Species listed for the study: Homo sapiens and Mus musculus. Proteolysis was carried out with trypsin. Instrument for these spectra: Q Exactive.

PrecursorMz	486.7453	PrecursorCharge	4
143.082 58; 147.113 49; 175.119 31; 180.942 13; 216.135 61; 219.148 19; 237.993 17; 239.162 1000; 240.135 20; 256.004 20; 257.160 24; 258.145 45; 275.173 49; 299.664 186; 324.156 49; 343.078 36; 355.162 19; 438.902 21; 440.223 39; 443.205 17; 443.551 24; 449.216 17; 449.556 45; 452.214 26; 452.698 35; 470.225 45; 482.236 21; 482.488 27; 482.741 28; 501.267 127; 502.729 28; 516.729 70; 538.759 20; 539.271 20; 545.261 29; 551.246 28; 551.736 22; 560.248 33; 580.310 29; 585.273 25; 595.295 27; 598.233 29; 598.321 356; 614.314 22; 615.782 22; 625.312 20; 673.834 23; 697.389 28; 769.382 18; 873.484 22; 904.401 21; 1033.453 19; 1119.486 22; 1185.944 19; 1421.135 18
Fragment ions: 147.113 (y1), 275.173 (y2), 501.267 (y4), 598.321 (y5), 299.664 (y5++), 697.389 (y6), 143.082 (b2), 545.261 (b5), 904.401 (b8), 452.698 (b8++), 516.729 (b9++), 1119.486 (b10), 560.248 (b10++), 673.834 (b12++), 449.556 (b12+++), 257.160 (y2-H2O), 258.145 (y2-NH3), 580.310 (y5-H2O), 551.246 (b10-H2O++), 551.736 (b10-NH3++), 615.782 (b11-NH3++), 482.488 (precursor-NH3++++), 216.135 (SK internal), 324.156 (PPE internal), 355.162 (PEQ internal), 452.214 (PPEQ internal), 482.741 (precursor-NH3++++ M+1)
Call: AAQHHTEEQSKVPPEQK
ID confidence: 99%
Intensity explained: 48%; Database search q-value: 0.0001; From protein: RNA-binding protein 28 (RBM28, Q9NW13); Residues: 623-639; Protein's organism: Homo sapiens; Measured neutral mass: 1942.952 Da; Order not shown by the fragments: Q3-H5, T6-E8, P14-E15